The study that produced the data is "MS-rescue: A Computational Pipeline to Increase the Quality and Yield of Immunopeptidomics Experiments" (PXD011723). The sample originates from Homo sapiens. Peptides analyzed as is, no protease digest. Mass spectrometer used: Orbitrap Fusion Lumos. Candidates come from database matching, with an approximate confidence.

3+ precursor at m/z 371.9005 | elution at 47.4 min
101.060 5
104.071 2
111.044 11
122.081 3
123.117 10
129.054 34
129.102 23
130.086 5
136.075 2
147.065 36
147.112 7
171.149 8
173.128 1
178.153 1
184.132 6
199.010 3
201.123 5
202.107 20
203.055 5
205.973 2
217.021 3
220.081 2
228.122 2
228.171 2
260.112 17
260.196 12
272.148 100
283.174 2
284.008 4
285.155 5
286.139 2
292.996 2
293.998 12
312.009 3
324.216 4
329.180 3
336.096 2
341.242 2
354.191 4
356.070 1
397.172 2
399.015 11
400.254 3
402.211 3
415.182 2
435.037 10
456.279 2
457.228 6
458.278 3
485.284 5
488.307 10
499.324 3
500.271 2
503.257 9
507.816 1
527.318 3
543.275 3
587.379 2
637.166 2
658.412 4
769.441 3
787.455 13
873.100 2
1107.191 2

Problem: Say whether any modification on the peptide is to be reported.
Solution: No.

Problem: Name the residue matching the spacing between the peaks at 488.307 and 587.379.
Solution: For a gap of 99.072, the match is valine (V), with residue mass 99.068.

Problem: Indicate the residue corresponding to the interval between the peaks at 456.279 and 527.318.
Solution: The two peaks differ by 71.039; this matches alanine (A), residue mass 71.037.

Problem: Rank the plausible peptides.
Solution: VVKEAVDILK
Confidence: 0.99
Alternative assignments: n/a

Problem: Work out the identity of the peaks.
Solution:
129.102,y1-H2O
130.086,y1-NH3
147.112,y1
171.149,a2
260.196,y2
456.279,b4
458.278,y8++
488.307,y4
499.324,a5
507.816,y9++
527.318,b5
587.379,y5
658.412,y6
769.441,y7-H2O
787.455,y7

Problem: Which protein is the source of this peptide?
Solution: Adenosine deaminase (ADA, P00813), residues 223 to 232.